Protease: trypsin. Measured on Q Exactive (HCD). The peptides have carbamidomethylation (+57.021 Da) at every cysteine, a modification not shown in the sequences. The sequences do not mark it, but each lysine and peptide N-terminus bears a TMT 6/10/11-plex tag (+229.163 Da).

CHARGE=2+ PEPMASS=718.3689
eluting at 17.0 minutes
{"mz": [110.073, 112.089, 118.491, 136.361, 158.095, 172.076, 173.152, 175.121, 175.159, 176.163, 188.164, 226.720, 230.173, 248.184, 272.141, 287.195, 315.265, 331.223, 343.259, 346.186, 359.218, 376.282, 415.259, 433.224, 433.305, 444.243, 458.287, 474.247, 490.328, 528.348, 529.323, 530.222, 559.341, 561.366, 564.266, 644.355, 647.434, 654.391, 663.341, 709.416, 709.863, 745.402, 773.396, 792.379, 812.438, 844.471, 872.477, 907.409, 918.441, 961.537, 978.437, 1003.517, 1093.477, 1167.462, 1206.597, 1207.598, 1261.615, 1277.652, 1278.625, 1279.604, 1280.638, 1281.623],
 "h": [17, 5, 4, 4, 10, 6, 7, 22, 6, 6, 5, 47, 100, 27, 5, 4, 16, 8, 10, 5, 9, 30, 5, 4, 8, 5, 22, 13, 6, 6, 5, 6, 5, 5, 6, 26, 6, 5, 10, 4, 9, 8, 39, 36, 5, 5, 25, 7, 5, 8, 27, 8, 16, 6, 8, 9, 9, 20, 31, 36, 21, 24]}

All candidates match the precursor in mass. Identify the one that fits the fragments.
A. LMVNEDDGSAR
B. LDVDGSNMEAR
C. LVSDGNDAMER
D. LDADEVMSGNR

Answer: D
Counting the matched b and y ions gives 4 for A, 6 for B, 4 for C and 17 for D.

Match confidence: 0.99
Fragment annotation: 230.17 -> cleaved tag; 773.40 -> b5; 792.38 -> y7; 978.44 -> y9; 644.36 -> b4; 872.48 -> b6; 175.12 -> y1; 458.29 -> b2; 315.27 -> a1; 1093.48 -> y10; 663.34 -> y6; 343.26 -> b1; 158.10 -> y1-NH3; 709.86 -> parent-NH3^2; 1261.62 -> b10; 745.40 -> a5; 1003.52 -> b7; 907.41 -> y8; 564.27 -> y5; 272.14 -> y2-NH3; 529.32 -> b3; 112.09 -> immonium R-NH3; 346.19 -> y3; 844.47 -> a6; 433.22 -> y4